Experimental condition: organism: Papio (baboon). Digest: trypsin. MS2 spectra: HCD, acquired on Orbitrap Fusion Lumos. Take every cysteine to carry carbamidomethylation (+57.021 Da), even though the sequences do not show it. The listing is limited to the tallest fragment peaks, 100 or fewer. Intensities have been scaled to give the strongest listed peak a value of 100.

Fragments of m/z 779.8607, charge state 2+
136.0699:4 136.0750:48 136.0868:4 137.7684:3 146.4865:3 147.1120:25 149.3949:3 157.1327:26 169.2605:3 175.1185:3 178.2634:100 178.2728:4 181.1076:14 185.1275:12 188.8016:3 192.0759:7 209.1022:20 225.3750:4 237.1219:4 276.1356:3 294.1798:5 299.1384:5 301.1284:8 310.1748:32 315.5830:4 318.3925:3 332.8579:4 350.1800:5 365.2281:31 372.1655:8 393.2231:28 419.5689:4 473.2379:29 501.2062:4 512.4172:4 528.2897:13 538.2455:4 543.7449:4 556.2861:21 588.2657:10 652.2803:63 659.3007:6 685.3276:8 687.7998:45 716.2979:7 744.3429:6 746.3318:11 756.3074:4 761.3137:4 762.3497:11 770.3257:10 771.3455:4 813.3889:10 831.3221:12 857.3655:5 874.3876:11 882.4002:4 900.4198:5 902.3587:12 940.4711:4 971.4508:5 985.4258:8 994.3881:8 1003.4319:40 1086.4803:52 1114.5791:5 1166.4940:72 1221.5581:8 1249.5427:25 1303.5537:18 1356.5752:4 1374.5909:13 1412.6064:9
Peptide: AIAHYEQSADYYK - confident
Mods: none
Elemental formula: C71H99N17O23
Calculated monoisotopic mass: 1557.7100 Da
Precursor mass error: -2.0 ppm
Matched intensity: 74%
Observed mass: 1557.707 Da
Order not shown by the fragments: none
Identified fragments: {"1166.4940": "y9", "652.2803": "y10++", "1086.4803": "b10", "136.0750": "immonium Y", "687.7998": "y11++", "1003.4319": "y8", "310.1748": "y2", "365.2281": "a4", "473.2379": "y3", "393.2231": "b4", "157.1327": "a2", "1249.5427": "b11", "147.1120": "y1", "556.2861": "b5", "209.1022": "internal AH", "1303.5537": "y10", "181.1076": "internal AH-CO", "528.2897": "a5", "1374.5909": "y11", "185.1275": "b2", "874.3876": "y7", "746.3318": "y6", "813.3889": "b7", "588.2657": "y4", "1412.6064": "b12", "301.1284": "internal HY", "685.3276": "b6", "985.4258": "y8-H2O", "372.1655": "internal AHY", "659.3007": "y5", "744.3429": "y12++", "857.3655": "y7-NH3", "971.4508": "b9", "900.4198": "b8", "543.7449": "b10++", "1356.5752": "y11-H2O", "882.4002": "b8-H2O", "501.2062": "internal AHYE", "771.3455": "prec-NH3++"}